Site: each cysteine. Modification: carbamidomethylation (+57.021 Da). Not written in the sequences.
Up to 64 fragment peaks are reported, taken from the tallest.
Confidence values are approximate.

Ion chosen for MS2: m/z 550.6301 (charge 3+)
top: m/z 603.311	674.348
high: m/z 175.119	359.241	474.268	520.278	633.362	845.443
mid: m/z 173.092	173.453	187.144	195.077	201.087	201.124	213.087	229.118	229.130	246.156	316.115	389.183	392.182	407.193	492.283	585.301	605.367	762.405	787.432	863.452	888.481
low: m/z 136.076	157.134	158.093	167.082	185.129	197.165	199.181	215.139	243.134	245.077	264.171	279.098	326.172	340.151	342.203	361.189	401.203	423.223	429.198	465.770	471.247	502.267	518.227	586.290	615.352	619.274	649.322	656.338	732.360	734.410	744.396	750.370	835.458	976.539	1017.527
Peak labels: 175.12 -> y1 +R | 246.16 -> y2 +A | 359.24 -> y3 +I | 474.27 -> y4 +D | 603.31 -> y5 +E | 674.35 -> y6 +A | 787.43 -> y7 +L | 888.48 -> y8 +T | 1017.53 -> y9 +E | 407.19 -> b3 +KYD | 520.28 -> b4 +L | 633.36 -> b5 +I | 762.41 -> b6 +E | 863.45 -> b7 +T | 976.54 -> b8 +L | 158.09 -> y1-NH3 | 229.13 -> y2-NH3 | 585.30 -> y5-H2O | 586.29 -> y5-NH3 | 656.34 -> y6-H2O | 389.18 -> b3-H2O | 502.27 -> b4-H2O | 615.35 -> b5-H2O | 744.40 -> b6-H2O | 845.44 -> b7-H2O | 423.22 -> b7-H2O²⁺ | 264.17 -> a2 | 492.28 -> a4 | 605.37 -> a5 | 734.41 -> a6 | 835.46 -> a7 | 157.13 -> int. LA-CO | 173.09 -> int. AE-CO | 185.13 -> int. LA | 187.14 -> int. TL-CO | 201.09 -> int. AE | 201.12 -> int. DL-CO | 215.14 -> int. TL | 229.12 -> int. DL | 243.13 -> int. IE | 245.08 -> int. ED | 279.10 -> int. YD | 316.12 -> int. AED | 342.20 -> int. DLI | 392.18 -> int. YDL | 429.20 -> int. LAED | 471.25 -> int. DLIE | 136.08 -> Imm-Y
Sequence: KYDLIETLAEDIAR
Reliability: 99%
Chemical formula: C73H120N18O25
Precursor error: +0.8 ppm
Explained intensity: 90%
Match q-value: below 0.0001
Protein match: Bifunctional folate synthesis protein (folK, D5RF45)
Position in protein: 68-81
Species: Fusobacterium nucleatum
Neutral mass: 1648.868 Da

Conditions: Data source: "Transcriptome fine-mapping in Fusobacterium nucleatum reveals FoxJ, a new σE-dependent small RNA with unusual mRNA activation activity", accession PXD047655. Sample organism: Fusobacterium nucleatum subsp. nucleatum ATCC 23726. The study maps transcript 5' and 3' ends in Fusobacterium nucleatum and characterises FoxJ, a sigma E-dependent small RNA. Proteomics compared cells overexpressing FoxJ from a plasmid with empty-plasmid controls, by analysis of an excised SDS gel band and by label-free total proteome analysis. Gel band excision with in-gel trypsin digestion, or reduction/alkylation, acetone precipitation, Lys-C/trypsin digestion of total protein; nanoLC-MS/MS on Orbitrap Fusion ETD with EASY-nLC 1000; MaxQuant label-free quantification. Sample conditions: strain: ATCC 23726; material: cells; genome: NZ_CP028109.1. The digest was prepared with trypsin. Precursors were fragmented using HCD; instrument: Orbitrap Fusion.